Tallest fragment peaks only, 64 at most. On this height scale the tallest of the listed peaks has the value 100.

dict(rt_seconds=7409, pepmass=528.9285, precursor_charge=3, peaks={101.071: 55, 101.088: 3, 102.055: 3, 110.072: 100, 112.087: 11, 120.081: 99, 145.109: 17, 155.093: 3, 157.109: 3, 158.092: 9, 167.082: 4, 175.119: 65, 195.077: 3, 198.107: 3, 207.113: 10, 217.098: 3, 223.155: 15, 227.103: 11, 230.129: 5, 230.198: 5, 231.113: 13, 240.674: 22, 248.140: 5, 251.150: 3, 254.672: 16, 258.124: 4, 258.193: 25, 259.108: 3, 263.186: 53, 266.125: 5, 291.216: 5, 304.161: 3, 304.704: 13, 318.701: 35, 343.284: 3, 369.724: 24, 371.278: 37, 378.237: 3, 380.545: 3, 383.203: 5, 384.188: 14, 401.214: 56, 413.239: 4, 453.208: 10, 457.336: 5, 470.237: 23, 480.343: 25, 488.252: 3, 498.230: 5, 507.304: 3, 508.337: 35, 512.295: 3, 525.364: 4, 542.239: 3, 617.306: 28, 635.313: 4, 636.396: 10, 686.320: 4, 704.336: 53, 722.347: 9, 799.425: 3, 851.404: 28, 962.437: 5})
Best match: (+144.10)-LLHQFSFS(+79.97)PER
Posterior probability: 0.90
Next best: (+144.10)-LLHQFS(+79.97)FSPER, 0.10
Positional isomers that this scan does not fully resolve.
Molecular formula: C67[13C]3H106N18[15N]O21P; Precursor error: +1.1 ppm; Backbone bonds with an ion: 7 of 10; Protein: Anaphase-promoting complex subunit 2 (Anapc2, Q8BZQ7); Taxon: Mus musculus; Neutral mass: 1583.764 Da; Residues the ladder does not order: F5-S8
Fragment matches (best match): {"101.071": "imm(Q)", "102.055": "imm(E)", "110.072": "imm(H)", "112.087": "imm(R-NH3)", "120.081": "imm(F)", "145.109": "cleaved tag", "157.109": "y1-H2O", "158.092": "y1-NH3", "175.119": "y1", "223.155": "int. LH-CO", "227.103": "int. PE", "230.198": "a1", "251.150": "int. LH", "254.672": "b3++", "258.193": "b1", "266.125": "int. HQ", "304.161": "y2", "318.701": "b4++", "343.284": "a2", "371.278": "b2", "383.203": "y3-H2O", "384.188": "y3-NH3", "401.214": "y3", "470.237": "y4-H3PO4", "480.343": "a3", "508.337": "b3", "617.306": "y5-H3PO4", "636.396": "b4", "704.336": "y6-H3PO4", "851.404": "y7-H3PO4"}

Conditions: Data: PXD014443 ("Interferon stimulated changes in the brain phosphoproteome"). The sample analysed here came from Mus musculus. The enzyme used for digestion was trypsin. Measurements were performed with Q Exactive as the instrument.